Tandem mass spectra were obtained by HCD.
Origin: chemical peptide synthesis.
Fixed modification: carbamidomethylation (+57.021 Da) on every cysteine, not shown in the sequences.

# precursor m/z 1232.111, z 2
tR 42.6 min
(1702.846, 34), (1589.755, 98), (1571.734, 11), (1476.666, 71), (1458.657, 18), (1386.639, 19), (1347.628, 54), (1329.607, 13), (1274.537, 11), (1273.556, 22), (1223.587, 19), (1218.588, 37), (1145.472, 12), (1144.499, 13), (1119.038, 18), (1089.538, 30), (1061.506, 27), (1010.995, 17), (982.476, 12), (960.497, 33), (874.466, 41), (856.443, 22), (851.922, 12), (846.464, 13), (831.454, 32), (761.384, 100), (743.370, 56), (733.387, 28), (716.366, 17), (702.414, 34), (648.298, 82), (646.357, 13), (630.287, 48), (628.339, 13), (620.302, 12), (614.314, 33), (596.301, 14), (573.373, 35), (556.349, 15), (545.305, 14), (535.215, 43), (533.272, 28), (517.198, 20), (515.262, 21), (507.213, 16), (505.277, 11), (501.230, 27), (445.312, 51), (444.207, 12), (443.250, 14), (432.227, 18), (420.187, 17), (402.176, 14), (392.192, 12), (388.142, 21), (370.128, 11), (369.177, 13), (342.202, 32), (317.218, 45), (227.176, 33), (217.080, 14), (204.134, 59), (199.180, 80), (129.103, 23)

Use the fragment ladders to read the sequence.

With a charge of 2+, the precursor at m/z 1232.111 amounts to 2462.207 Da as a neutral molecule.

We read the y series from the C-terminus, starting from water plus a proton (19.018):
y2 204.134: +185.116 = a gap consistent with G + K
y3 317.218: +113.084 = L/I
y4 445.312: +128.094 = K
y5 573.373: +128.061 = Q
y6 702.414: +129.041 = E
y7 831.454: +129.040 = E
y8 960.497: +129.043 = E
y9 1089.538: +129.041 = E
y10 1218.588: +129.050 = E
y11 1347.628: +129.040 = E
y12 1476.666: +129.038 = E
y13 1589.755: +113.089 = L/I
y14 1702.846: +113.091 = L/I
Beyond the last y ion, up to the whole peptide (MH+): 760.37 = residues left unassigned

b ions read from the N-terminal end; the starting point is a proton (1.007):
b2 227.176: +226.169 = a mass that would fit L/I + L/I
b3 342.202: +115.026 = D
b4 443.250: +101.048 = T
b? 614.314: +171.064 = a gap consistent with G + N
b? 761.384: +147.070 = F
b? 874.466: +113.082 = L/I

Combined: <gap 226.169>DT<gap 171.064>FLLEEEEEEEQKL<gap 185.116>. These steps give only the mass of each gap. Mass does not tell L from I, so L stands for either.

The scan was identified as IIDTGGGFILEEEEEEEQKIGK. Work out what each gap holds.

- II: calculated 226.168, observed 226.169
- GGG: calculated 171.064, observed 171.064
- GK: calculated 185.116, observed 185.116
The peptide's calculated mass is 2462.206 Da.

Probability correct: 99%
Peak labels: 204.134 = y2, 317.218 = y3, 445.312 = y4, 573.373 = y5, 702.414 = y6, 831.454 = y7, 960.497 = y8, 1089.538 = y9, 1218.588 = y10, 1347.628 = y11, 1476.666 = y12, 1589.755 = y13, 1702.846 = y14, 851.922 = y14^2+, 982.476 = y17^2+, 1010.995 = y18^2+, 1061.506 = y19^2+, 1119.038 = y20^2+, 227.176 = b2, 342.202 = b3, 443.250 = b4, 614.314 = b7, 761.384 = b8, 874.466 = b9, 129.103 = y1-H2O, 556.349 = y5-NH3, 1329.607 = y11-H2O, 1458.657 = y12-H2O, 1571.734 = y13-H2O, 596.301 = b7-H2O, 743.370 = b8-H2O, 856.443 = b9-H2O, 199.180 = a2, 733.387 = a8, 1223.587 = prec-NH3^2+, 217.080 = internal DT